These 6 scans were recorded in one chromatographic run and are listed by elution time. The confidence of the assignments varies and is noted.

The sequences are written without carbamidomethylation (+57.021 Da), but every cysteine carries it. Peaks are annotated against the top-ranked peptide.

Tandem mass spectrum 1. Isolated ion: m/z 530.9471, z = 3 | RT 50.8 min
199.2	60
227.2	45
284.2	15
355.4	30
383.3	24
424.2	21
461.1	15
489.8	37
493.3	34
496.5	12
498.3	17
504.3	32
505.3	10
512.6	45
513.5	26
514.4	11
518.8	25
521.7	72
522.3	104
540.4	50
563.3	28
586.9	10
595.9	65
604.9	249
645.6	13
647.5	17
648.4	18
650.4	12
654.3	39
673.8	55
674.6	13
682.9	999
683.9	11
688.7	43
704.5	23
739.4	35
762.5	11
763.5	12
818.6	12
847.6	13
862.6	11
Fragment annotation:
a2: 199.2
b2: 227.2
b4: 383.3
y9^2: 489.8
b5: 512.6
y10^2: 540.4
y11-H2O^2: 595.9
y11^2: 604.9
y12^2: 654.3
y13^2: 682.9
y6: 704.5
y14^2: 739.4
Best match: IIGVETGGCPHTAIR[Label:13C(6)15N(4)]
Reliability: 99%

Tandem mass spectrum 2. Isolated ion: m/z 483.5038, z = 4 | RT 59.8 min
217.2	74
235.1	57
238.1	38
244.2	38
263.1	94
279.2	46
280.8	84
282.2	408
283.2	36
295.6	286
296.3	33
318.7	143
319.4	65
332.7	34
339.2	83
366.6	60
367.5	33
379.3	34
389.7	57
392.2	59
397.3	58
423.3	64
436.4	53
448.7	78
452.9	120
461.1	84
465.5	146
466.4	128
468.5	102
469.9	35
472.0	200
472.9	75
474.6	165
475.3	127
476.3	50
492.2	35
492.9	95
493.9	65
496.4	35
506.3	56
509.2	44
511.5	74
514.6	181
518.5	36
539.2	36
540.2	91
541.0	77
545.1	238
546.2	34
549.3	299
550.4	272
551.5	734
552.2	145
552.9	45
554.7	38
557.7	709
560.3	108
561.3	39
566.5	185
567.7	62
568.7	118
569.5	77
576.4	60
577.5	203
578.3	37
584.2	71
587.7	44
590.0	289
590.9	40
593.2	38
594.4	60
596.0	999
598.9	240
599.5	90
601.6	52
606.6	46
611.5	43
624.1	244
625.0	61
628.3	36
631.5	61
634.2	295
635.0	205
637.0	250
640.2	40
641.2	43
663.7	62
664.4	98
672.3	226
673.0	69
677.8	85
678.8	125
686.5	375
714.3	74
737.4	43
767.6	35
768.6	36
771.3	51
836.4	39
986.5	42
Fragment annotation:
y4^2: 280.8
y2: 282.2
y3: 397.3
y11^3: 461.1
b5: 551.5
y4: 560.3
y4 isotope: 561.3
y9^2: 577.5
y10^2: 634.2
b11^2: 637.0
b6: 664.4
b12^2: 686.5
Best match: AVR[Label:13C(6)15N(4)]DVLNNDK[Label:13C(6)15N(2)]EVYDPR[Label:13C(6)15N(4)]
Reliability: 98%

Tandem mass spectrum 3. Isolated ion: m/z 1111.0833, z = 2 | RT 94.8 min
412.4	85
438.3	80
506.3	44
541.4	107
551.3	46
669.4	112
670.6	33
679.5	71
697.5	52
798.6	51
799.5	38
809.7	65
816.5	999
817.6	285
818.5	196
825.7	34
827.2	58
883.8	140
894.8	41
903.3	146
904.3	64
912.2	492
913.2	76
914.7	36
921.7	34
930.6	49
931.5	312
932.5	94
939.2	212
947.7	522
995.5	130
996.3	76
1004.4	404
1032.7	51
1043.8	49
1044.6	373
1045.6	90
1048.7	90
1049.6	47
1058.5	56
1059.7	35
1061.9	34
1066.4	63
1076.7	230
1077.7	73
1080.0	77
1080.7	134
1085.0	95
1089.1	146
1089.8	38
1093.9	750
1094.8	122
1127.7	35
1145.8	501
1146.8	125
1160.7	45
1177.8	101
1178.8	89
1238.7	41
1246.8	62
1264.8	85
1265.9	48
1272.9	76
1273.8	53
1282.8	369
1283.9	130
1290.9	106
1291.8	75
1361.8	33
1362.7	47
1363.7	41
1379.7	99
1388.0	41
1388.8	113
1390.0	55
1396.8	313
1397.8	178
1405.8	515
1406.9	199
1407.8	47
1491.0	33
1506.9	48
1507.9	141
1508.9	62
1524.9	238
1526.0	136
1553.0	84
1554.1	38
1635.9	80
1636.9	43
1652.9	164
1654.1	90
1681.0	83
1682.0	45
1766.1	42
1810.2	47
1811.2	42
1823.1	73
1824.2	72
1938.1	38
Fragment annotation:
y3: 412.4
b5-H2O: 438.3
y4: 541.4
y5: 669.4
y5 isotope: 670.6
b7-H2O: 679.5
b7: 697.5
y6-H2O: 798.6
y6: 816.5
y6 isotope: 817.6
b8: 825.7
y13^2: 827.2
y14^2: 883.8
y15^2: 912.2
b9-H2O: 921.7
y7: 931.5
y7 isotope: 932.5
y16^2: 947.7
y17^2: 1004.4
y8: 1044.6
y8 isotope: 1045.6
a10: 1048.7
b10: 1076.7
b10 isotope: 1077.7
y9-H2O: 1127.7
y9: 1145.8
y9 isotope: 1146.8
b11-NH3: 1160.7
b11: 1177.8
b11 isotope: 1178.8
y10-H2O: 1264.8
y10-H2O isotope: 1265.9
b12-H2O: 1272.9
y10: 1282.8
y10 isotope: 1283.9
b12: 1290.9
b12 isotope: 1291.8
y11-NH3: 1379.7
b13-H2O: 1388.0
b13-NH3: 1388.8
b13-NH3 isotope: 1390.0
y11: 1396.8
y11 isotope: 1397.8
b13: 1405.8
b13 isotope: 1406.9
y12-H2O: 1506.9
y12: 1524.9
y12 isotope: 1526.0
b14: 1553.0
b14 isotope: 1554.1
y13-NH3: 1635.9
y13-NH3 isotope: 1636.9
y13: 1652.9
y13 isotope: 1654.1
b15: 1681.0
b15 isotope: 1682.0
y15: 1823.1
y15 isotope: 1824.2
b17: 1938.1
Best match: TLLAGLQQNHTLDFQEQVR[Label:13C(6)15N(4)]
Reliability: 99%

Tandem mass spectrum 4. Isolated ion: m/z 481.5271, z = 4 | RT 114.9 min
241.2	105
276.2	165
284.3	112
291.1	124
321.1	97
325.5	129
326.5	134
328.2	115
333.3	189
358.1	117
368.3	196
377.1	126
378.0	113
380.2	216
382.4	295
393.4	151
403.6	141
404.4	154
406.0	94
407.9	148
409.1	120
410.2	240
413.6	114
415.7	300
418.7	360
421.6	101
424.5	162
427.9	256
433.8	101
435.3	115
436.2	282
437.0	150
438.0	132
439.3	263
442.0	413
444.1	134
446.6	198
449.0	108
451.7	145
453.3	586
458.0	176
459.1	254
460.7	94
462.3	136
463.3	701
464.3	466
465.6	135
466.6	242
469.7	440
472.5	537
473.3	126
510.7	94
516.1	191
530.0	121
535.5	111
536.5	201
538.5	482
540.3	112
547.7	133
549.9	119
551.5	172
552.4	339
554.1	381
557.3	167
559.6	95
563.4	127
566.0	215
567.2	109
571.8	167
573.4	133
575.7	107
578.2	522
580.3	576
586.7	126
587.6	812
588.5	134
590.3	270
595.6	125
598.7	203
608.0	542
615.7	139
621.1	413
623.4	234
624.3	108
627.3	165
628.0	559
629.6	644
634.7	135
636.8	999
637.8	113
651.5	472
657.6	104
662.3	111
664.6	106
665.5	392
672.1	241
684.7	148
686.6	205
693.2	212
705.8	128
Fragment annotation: -
Best match: not identified

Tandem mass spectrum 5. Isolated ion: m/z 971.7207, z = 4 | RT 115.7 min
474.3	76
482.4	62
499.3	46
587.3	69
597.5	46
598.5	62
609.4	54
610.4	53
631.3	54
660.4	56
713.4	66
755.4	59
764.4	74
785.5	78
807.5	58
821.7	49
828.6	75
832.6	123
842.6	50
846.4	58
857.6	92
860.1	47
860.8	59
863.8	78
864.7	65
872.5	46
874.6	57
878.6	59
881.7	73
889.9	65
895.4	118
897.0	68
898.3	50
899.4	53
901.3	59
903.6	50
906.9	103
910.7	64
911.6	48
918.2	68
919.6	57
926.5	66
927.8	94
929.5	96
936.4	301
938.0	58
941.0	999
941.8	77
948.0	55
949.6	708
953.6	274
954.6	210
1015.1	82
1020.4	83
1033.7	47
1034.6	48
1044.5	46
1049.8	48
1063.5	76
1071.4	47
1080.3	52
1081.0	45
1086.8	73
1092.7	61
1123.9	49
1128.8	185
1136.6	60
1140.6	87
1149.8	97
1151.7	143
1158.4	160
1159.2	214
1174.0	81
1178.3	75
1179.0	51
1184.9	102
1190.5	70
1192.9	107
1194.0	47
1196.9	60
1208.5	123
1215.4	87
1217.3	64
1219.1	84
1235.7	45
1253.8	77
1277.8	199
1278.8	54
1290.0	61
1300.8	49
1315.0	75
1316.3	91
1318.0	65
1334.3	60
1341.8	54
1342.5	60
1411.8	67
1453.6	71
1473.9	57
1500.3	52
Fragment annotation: -
Best match: unassigned

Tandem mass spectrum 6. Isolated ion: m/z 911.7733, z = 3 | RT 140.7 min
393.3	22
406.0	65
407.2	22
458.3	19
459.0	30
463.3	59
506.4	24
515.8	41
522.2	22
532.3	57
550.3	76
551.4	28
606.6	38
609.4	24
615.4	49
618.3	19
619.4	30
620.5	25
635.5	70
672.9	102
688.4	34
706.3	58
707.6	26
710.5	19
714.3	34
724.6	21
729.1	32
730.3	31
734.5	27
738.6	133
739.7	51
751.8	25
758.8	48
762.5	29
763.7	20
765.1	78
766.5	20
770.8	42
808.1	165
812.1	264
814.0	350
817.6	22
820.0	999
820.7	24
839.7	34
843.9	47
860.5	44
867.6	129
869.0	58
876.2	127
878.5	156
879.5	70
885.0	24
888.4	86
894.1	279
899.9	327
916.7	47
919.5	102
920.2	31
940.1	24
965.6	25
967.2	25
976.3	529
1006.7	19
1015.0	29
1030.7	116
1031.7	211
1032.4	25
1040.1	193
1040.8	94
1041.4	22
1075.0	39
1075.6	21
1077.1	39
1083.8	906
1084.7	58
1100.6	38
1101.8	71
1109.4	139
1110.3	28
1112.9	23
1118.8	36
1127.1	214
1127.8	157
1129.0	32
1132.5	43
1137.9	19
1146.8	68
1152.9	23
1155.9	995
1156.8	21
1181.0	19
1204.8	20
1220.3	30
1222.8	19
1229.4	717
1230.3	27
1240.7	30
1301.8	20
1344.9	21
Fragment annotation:
y3: 393.3
b4-H2O: 463.3
y4: 506.4
y5: 635.5
y12^2: 672.9
y13^2: 738.6
b14-H2O^2: 808.1
y14^2: 812.1
y22^3: 820.0
y15^2: 876.2
b8-H2O: 878.5
y8: 916.7
y16^2: 919.5
b9-H2O: 965.6
y17^2: 976.3
y9: 1030.7
y18^2: 1040.1
y19^2: 1083.8
y10: 1101.8
y20^2: 1127.1
y21^2: 1155.9
y22^2: 1229.4
b11-H2O: 1240.7
y12: 1344.9
Best match: EFFGSSQLSQFMDQANPLAELTHK[Label:13C(6)15N(2)]
Reliability: 99%

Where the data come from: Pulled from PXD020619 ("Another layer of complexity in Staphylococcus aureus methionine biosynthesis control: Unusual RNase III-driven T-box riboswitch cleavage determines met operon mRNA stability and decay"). The sample was sourced from Staphylococcus aureus subsp. aureus str. Newman. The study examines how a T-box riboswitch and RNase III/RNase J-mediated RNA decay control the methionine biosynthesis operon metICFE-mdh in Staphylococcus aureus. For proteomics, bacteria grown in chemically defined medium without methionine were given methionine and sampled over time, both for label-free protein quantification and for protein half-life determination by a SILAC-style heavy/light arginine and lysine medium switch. Digestion of the proteins employed trypsin. Note that fragmentation was by CID. The fragment scans are low resolution (about ±0.5 m/z).